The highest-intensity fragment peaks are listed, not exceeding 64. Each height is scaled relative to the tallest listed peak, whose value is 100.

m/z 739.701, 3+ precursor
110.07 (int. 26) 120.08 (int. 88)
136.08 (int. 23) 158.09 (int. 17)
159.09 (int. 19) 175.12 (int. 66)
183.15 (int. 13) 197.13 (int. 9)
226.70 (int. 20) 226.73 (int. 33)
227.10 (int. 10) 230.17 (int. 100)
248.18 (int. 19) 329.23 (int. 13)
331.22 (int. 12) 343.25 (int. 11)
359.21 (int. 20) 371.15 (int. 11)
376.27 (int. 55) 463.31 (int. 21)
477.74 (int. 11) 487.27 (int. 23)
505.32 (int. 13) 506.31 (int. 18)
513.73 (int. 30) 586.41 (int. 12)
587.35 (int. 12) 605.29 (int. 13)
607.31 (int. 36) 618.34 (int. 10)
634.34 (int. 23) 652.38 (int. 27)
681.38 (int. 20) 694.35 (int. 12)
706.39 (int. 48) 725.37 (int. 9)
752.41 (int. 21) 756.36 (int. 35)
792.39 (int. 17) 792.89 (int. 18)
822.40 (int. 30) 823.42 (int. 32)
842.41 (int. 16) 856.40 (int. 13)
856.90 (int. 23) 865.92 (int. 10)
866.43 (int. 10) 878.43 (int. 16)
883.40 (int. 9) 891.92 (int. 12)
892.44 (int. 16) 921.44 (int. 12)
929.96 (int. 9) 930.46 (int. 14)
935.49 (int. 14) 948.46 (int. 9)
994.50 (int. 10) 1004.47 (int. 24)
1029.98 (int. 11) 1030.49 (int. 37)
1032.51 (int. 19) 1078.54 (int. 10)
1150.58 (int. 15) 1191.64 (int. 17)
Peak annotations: 230.17 = cleaved tag | 120.08 = imm F | 175.12 = y1 | 706.39 = y6 | 634.34 = b3 | 487.27 = b2 | 856.90 = y16-H2O^2+ | 359.21 = b1 | 792.89 = y15^2+ 13C | 506.31 = y4 | 158.09 = y1-NH3 | 1191.64 = y11 | 792.39 = y15^2+ | 878.43 = y8 | 930.46 = y17^2+ 13C | 331.22 = a1 | 921.44 = y17-NH3^2+ | 1078.54 = y10 | 865.92 = y16^2+ | 866.43 = y16^2+ 13C | 929.96 = y17^2+
Putative peptide: (+229.16)-EQFPGTDISLGDAEAIFR with a sodium ion in place of a proton (+21.982 Da) (unlocalised)
Confidence: 90%
Alternative assignments: none close

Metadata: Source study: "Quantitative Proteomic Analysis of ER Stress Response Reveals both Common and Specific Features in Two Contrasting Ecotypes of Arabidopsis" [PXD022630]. The origin of the sample is Arabidopsis thaliana. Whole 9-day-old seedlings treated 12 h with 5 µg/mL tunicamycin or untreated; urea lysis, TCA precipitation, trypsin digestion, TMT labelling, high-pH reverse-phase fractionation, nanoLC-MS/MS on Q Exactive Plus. Experimental condition: material: whole seedlings. Peptides were generated by digestion with trypsin. MS2 fragmentation method: HCD.